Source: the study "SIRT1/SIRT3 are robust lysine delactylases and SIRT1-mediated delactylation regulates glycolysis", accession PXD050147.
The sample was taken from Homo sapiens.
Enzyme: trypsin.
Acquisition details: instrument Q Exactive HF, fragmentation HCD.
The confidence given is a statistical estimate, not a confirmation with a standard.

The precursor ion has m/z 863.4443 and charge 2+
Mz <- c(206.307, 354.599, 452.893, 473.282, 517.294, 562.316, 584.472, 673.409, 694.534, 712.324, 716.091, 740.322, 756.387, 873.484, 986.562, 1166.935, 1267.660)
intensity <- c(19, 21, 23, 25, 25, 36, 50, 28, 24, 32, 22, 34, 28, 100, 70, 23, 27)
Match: ITDESGHLAEK(+72.02)ALNR (prob. 75%)
Peak assignments:
  473.282 y4
  562.316 y9^2
  673.409 y5
  712.324 a7
  740.322 b7
  756.387 y13^2
  873.484 y7
  986.562 y8
  1267.660 y11